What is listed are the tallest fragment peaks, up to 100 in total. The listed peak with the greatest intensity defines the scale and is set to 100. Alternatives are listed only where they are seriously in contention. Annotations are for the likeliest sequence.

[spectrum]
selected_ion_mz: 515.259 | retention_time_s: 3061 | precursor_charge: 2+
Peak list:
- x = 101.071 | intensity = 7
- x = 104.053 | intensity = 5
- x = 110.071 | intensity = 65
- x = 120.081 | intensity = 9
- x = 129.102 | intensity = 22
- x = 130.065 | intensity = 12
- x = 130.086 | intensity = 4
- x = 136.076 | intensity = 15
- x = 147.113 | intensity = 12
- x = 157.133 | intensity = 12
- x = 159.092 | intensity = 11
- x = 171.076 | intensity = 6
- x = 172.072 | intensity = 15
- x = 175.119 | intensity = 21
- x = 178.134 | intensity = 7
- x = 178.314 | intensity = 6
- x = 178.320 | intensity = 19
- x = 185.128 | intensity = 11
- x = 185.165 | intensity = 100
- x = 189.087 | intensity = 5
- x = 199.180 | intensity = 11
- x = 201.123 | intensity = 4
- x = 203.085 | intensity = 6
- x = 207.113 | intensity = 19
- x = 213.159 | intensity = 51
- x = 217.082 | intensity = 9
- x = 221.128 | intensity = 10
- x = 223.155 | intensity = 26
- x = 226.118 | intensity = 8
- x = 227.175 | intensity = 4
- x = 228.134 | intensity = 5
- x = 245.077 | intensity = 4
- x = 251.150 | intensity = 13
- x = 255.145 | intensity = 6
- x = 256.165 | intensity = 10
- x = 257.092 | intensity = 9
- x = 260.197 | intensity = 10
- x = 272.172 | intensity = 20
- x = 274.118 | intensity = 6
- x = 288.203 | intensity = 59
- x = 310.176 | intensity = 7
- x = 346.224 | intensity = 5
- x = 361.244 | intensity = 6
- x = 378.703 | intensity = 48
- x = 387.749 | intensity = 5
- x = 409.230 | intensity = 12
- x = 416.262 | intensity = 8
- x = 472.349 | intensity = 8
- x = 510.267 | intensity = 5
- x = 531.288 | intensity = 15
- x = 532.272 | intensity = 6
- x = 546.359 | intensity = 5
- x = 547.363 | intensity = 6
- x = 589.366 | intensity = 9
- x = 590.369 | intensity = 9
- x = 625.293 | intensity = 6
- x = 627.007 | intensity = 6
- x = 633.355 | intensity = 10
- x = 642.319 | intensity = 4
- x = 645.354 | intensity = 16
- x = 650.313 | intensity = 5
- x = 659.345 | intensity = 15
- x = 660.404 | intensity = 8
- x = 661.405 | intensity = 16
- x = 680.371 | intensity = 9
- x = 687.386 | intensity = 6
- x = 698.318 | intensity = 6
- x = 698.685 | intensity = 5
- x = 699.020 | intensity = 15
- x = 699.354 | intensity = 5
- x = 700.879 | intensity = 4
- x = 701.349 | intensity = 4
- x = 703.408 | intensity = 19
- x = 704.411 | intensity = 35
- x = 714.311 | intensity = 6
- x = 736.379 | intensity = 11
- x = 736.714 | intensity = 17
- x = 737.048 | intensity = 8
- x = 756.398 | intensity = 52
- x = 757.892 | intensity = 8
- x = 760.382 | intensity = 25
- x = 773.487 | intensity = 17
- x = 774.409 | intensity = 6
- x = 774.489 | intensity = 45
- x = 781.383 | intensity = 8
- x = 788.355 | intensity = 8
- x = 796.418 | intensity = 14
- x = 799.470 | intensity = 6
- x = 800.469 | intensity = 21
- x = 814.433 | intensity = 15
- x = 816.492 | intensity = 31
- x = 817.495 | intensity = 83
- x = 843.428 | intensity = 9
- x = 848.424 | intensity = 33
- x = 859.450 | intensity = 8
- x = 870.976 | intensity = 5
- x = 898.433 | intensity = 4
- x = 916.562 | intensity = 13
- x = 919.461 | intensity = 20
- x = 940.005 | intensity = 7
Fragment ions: 175.119 -> y1, 416.262 -> y3, 531.288 -> y4, 659.345 -> y5, 756.398 -> y6, 378.703 -> y6 2+, 843.428 -> y7, 274.118 -> b2, 642.319 -> y5-NH3, 101.071 -> Q immonium, 159.092 -> W immonium
Potential peptides:
1) WSPQDLQR	probable
Measured neutral mass: 1028.503 Da

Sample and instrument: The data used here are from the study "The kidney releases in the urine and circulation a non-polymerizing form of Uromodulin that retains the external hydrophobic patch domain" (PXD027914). Sample conditions: organism: Homo sapiens; method: Orbitrap Fusion Lumos, trypsin digest, EThcD. Digested with trypsin. The experiment used HCD for fragmentation.